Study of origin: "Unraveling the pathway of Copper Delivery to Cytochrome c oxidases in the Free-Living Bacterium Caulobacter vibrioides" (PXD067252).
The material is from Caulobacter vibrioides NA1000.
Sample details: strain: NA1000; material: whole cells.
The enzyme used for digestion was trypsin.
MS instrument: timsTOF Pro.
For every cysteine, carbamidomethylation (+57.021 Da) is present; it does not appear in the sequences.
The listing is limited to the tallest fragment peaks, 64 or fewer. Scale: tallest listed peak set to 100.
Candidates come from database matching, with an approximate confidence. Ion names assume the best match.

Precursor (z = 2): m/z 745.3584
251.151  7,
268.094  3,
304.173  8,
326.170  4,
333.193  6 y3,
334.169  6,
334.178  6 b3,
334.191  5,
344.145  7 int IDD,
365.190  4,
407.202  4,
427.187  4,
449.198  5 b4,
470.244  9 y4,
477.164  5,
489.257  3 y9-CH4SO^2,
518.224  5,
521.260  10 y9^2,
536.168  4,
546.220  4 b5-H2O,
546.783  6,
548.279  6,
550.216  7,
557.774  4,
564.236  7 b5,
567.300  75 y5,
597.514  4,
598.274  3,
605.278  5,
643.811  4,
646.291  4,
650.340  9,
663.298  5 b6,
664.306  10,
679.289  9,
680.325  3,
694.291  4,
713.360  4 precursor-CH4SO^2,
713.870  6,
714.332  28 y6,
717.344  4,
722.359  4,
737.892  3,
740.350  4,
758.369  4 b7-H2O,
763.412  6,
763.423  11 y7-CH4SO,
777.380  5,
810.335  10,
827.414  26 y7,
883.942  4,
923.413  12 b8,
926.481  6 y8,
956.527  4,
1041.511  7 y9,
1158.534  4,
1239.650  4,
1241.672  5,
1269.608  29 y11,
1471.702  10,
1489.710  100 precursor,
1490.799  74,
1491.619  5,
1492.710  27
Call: GYIDDVIM(+15.99)PHGTR
ID confidence: 0.99
Lower-ranked matches: none
Molecular formula: C64H100N18O21S; Calculated mass: 1488.7031 Da; Error: -0.6 ppm; Intensity explained: 54%; Backbone bonds with an ion: 9 of 12; Protein: Propionyl-CoA carboxylase beta chain (CCNA_02054, A0A0H3CB02); Species: Caulobacter vibrioides